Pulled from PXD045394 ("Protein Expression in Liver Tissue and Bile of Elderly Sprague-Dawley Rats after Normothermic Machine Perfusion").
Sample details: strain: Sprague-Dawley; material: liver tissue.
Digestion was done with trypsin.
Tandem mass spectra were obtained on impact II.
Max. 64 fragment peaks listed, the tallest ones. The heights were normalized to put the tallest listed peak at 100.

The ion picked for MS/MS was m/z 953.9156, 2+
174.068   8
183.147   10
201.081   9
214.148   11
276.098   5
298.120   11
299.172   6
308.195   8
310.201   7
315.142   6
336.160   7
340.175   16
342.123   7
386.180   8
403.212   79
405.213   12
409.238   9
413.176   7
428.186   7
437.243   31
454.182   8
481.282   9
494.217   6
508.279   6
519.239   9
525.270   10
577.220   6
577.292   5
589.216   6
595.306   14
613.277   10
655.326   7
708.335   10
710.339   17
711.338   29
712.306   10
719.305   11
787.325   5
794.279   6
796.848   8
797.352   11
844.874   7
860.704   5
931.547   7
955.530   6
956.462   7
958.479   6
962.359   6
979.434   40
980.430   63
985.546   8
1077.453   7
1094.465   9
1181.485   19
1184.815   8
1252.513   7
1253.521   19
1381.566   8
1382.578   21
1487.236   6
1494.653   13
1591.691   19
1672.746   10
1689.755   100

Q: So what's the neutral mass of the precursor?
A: With 1.00728 as the proton mass, (m/z − 1.00728) × 2 = 1905.817 Da.

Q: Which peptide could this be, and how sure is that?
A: MSPPLEASDPYSNDPMR, 0.99

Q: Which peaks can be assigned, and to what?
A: 298.120 b3-H2O, 308.195 internal PPL, 386.180 y3-NH3, 403.212 y3, 508.279 internal PPLEA, 577.220 internal PYSND, 595.306 internal PPLEAS, 613.277 internal PLEASD, 708.335 b7-H2O, 719.305 y6, 844.874 y15++, 979.434 y8, 1094.465 y9, 1181.485 y10, 1252.513 y11, 1381.566 y12, 1494.653 y13, 1591.691 y14

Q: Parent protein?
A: Sulfite oxidase, mitochondrial (Suox, Q07116), residues 167 to 183.

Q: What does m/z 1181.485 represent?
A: The annotation at m/z 1181.485 is y10, which stands for the last 10 residues (SDPYSNDPMR), charge 1+.

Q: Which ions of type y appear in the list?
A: y3, y6, y8, y9, y10, y11, y12, y13, y14 and y15.